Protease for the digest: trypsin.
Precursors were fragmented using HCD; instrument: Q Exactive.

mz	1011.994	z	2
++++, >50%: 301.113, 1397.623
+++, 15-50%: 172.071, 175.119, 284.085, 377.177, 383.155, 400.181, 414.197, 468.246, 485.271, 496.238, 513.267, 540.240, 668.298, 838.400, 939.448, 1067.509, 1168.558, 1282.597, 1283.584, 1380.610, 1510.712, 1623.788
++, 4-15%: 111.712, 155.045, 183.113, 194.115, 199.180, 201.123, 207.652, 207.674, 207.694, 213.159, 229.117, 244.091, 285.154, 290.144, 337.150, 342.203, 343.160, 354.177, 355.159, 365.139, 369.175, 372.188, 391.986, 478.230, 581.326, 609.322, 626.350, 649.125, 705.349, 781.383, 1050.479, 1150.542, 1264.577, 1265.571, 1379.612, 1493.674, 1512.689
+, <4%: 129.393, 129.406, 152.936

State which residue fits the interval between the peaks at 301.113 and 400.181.
The step is 99.068; valine (V) has residue mass 99.068 and matches it.

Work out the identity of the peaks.
155.045 -> b2-NH3 | 172.071 -> b2 | 175.119 -> y1 | 201.123 -> internal-EV-CO | 213.159 -> internal-VL | 229.117 -> internal-EV | 244.091 -> internal-NE | 284.085 -> b3-NH3 | 290.144 -> y2 | 301.113 -> b3 | 342.203 -> internal-EVL | 343.160 -> internal-NEV | 372.188 -> a4 | 377.177 -> y3 | 383.155 -> b4-NH3 | 400.181 -> b4 | 485.271 -> a5 | 496.238 -> b5-NH3 | 513.267 -> b5 | 540.240 -> y4 | 609.322 -> b6-NH3 | 626.350 -> b6 | 668.298 -> y5 | 781.383 -> y6 | 838.400 -> y7 | 939.448 -> y8 | 1050.479 -> y9-NH3 | 1067.509 -> y9 | 1150.542 -> y10-H2O | 1168.558 -> y10 | 1264.577 -> y11-H2O | 1265.571 -> y11-NH3 | 1282.597 -> y11 | 1379.612 -> y12-H2O | 1380.610 -> y12-NH3 | 1397.623 -> y12 | 1493.674 -> y13-NH3 | 1510.712 -> y13 | 1623.788 -> y14

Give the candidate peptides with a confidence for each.
GNEVLIDNTQTGLQYSDR (firm)

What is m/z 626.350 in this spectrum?
The ion b6 accounts for m/z 626.350: the first 6 residues (GNEVLI), charge 1+.

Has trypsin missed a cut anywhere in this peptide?
No missed cleavages.

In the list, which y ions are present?
y1, y2, y3, y4, y5, y6, y7, y8, y9, y10, y11, y12, y13 and y14.